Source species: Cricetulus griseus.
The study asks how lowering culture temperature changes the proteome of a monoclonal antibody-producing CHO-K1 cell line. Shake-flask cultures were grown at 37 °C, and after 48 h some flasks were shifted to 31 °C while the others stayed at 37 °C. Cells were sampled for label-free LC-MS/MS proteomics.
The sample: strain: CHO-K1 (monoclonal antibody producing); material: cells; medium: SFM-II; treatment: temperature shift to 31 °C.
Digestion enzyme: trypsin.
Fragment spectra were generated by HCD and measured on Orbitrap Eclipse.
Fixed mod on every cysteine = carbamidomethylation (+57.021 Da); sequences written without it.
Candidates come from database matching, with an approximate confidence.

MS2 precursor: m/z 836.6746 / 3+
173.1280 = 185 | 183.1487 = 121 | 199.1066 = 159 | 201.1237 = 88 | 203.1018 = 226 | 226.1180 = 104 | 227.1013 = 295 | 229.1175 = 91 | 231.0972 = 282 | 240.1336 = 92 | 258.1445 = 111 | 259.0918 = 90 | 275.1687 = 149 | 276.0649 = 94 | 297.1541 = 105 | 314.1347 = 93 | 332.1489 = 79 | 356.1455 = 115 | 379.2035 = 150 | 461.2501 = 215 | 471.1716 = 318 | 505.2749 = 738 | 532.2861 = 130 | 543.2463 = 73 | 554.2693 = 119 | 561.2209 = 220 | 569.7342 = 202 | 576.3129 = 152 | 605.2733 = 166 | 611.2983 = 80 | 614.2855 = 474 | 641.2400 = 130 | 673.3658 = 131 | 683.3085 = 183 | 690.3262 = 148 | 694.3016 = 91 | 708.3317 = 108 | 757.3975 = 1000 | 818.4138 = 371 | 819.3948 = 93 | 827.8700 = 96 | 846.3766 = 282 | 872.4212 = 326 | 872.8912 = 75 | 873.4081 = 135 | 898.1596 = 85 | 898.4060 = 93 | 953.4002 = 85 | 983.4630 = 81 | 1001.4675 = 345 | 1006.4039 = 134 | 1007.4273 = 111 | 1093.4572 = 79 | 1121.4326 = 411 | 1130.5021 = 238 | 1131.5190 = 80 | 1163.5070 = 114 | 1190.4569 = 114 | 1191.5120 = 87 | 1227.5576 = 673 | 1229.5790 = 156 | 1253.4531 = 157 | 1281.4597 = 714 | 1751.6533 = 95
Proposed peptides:
- GPVYHEYCDCPEEDPQAWQK (99%)
Error: -5.5 ppm
Explained intensity: 64%
Cleavages seen: 13 of 19
Order not shown by the fragments: G1-H5, P15-Q16, Q19-K20
Peak annotations: 757.40 y6, 1281.46 b10, 1227.56 y10, 614.29 y10²⁺, 1121.43 b9, 1001.47 y8, 872.42 y7, 471.17 internal PEED, 227.10 internal PE, 846.38 b7, 231.10 internal EE-CO, 1130.50 y9, 561.22 b9²⁺, 461.25 y3, 683.31 b6, 605.27 y10-H2O²⁺, 199.11 internal PE-CO, 379.20 y6²⁺, 275.17 y2, 1006.40 b8, 532.29 y4, 641.24 b10²⁺, 554.27 b5, 356.15 internal PEE, 258.14 y2-NH3, 297.15 internal PQA, 226.12 internal PQ, 1751.65 b14, 276.06 internal CD, 694.30 y11²⁺, 259.09 internal EE, 983.46 y8-H2O